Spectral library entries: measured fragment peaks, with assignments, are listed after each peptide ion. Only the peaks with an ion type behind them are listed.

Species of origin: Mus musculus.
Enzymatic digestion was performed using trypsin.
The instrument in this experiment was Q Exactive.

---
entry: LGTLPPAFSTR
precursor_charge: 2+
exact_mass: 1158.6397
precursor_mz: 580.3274
mz: [86.097,120.081,158.092,159.076,171.113,175.119,244.166,254.150,272.160,339.682,367.235,388.209,678.357,757.399,758.385,775.410,871.470,888.493]
rel: [0.57,0.12,0.05,0.04,0.11,0.20,0.04,0.41,0.36,0.14,0.06,0.52,0.30,0.04,0.08,1.00,0.04,0.04]
ion: ["immonium L/I","immonium F","y1-NH3","int. GT","b2","y1","a3","b3-H2O","b3","y6²⁺","b4-H2O","y7²⁺","y6","y7-H2O","y7-NH3","y7","y8-NH3","y8"]
ID confidence: confident